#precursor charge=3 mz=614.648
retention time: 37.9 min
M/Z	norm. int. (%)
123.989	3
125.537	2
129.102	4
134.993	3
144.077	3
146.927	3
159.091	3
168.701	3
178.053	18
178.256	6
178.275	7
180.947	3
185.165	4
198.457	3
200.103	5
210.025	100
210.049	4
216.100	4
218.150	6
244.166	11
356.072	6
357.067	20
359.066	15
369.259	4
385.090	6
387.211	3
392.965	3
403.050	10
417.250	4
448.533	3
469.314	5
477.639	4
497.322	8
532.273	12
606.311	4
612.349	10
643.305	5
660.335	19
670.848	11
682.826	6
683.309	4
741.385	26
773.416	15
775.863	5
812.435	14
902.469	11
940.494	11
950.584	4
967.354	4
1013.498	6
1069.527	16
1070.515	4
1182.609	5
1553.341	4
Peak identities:
mz,ion
218.150,y2
417.250,y4
532.273,y5
660.335,y6
773.416,y7
387.211,y7²⁺
902.469,y8
369.259,b3
497.322,b4
612.349,b5
741.385,b6
812.435,b7
940.494,b8
1069.527,b9
1182.609,b10
129.102,y1-H2O
643.305,y6-NH3
1013.498,y9-NH3
First choice: RLVQDEAQELQDAQAK (confidence 99%)
Modified residues: none
Calculated mass: 1840.9279 Da
Share of listed intensity explained: 37%
Bonds covered: 11 of 15
Protein match: Melanoma-associated antigen B4 (Mageb4, A2A9R3)
Stretches of unproven order: R1-V3, A13-Q14, A15-K16

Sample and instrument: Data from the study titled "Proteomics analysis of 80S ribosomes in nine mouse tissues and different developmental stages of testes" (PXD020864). The sample is from Mus musculus. Experimental condition: material: testis; time: 4 weeks postnatal; extract: 80S ribosome (monosome) proteins. Digestion: trypsin. Fragmentation was carried out by HCD, with Orbitrap Fusion Lumos as the instrument.